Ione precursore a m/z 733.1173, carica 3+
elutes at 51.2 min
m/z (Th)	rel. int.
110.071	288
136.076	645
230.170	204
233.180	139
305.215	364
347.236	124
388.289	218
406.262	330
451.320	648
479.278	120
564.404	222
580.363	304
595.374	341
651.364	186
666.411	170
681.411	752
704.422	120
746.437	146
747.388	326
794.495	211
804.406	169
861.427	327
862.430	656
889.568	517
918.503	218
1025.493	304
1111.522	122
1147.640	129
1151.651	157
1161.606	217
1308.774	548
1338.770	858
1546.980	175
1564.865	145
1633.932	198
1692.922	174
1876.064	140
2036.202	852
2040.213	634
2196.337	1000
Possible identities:
- (+304.21)-ASTSPQK(+304.21)PLDLK(+304.21) - 0.90
PTMs: a TMTpro tag on the N-terminus, a TMTpro tag on K7 and a TMTpro tag on K12; Calculated monoisotopic mass: 2196.3300 Da; Explained intensity: 21%; Bond coverage: 4 of 11; Organism: Rattus norvegicus; Order not fixed by the main ion series: A1-S4, P5-K7, P8-D10
Assigned peaks: y1 = 451.320; b7 = 1308.774; y5 = 889.568; intact tag = 305.215; y2 = 564.404; b10 = 1633.932; b4 = 651.364; y8 = 1546.980

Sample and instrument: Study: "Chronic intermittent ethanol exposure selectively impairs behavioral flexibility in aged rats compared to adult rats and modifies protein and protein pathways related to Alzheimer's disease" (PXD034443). Species of origin: Rattus norvegicus. Sample conditions: material: hippocampus; time: aged (70 weeks old at start); tmt mix: ethanol gavage and water gavage rats; fraction: 11. The sample was digested using trypsin. The spectra were recorded on Q Exactive HF.